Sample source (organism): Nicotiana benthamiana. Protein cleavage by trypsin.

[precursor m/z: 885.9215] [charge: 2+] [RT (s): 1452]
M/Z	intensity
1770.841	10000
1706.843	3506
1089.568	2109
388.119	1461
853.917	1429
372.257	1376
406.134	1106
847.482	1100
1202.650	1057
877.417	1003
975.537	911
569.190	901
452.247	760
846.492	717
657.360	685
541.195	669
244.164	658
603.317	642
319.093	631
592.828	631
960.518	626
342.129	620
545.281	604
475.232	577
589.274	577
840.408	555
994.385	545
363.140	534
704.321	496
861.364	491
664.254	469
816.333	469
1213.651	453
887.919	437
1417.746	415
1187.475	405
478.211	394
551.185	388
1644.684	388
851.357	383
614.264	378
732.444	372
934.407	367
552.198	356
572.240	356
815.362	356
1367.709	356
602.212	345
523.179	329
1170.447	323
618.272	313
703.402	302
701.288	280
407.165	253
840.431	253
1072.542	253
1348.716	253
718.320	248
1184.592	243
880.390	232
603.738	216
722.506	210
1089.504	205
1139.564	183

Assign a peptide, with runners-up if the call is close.
1. (ac)-M(ox)ESYLNENFGGVKPK, probability 0.99

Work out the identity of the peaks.
ion	m/z
y2	244.164
b2	319.093
b3-64	342.129
y3	372.257
b3-18	388.119
b3	406.134
a4	541.195
y10(2+)	545.281
b4-18	551.185
b4	569.190
y11-18(2+)	592.828
b5-64	618.272
b5-18	664.254
y7	732.444
y8	846.492
p-64(2+)	853.917
b7-64	861.364
p-17(2+)	877.417
y9	975.537
y10-17	1072.542
y10	1089.568
y11	1202.650
y12-17	1348.716
p	1770.841

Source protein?
Calcium-transporting ATPase 2, plasma membrane-type-like (LOC107801508, A0AC58SZP1, Nicotiana tabacum), residues 1 to 15 (not unique: other genes encoding it, 1).